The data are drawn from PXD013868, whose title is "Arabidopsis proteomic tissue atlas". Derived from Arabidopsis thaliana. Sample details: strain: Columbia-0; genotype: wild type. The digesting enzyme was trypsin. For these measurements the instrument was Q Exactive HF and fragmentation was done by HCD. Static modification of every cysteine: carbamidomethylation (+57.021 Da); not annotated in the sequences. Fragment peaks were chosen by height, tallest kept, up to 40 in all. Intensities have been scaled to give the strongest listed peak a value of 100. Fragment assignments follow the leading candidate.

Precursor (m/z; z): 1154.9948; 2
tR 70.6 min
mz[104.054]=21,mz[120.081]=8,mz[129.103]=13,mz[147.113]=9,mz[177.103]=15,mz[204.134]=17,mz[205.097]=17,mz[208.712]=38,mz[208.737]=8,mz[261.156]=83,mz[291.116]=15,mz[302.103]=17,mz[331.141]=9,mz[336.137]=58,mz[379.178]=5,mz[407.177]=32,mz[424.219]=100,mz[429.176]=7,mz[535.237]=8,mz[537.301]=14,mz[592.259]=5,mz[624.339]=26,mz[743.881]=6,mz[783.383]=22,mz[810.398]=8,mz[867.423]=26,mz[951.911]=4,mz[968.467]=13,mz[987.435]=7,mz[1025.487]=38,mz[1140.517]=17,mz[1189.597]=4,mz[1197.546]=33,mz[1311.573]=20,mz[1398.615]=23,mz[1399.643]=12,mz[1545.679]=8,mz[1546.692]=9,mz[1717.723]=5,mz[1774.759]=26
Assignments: y1 147.113; y2 204.134; y3 261.156; y4 424.219; y5 537.301; y6 624.339; y8 810.398; y9 867.423; y10 968.467; y11 1025.487; y12 1140.517; y13 1197.546; y14 1311.573; y15 1398.615; y16 1545.679; y18 1717.723; y19 1774.759; y20^2 951.911; y21^2 987.435; b2 205.097; b3 336.137; b4 407.177; b5 535.237; b6 592.259; y1-H2O 129.103; a2 177.103; a4 379.178; internal MAQ 331.141; immonium M 104.054; immonium F 120.081; y16 isotope 1546.692
Interpretation: GFMAQGGDFSNGN(+0.98)GTGGESIYGGK - very high, 99%
Molecular formula: C97H141N27O37S
Error: +2.1 ppm
Intensity explained: 84%
Cleavages seen: 20 of 23
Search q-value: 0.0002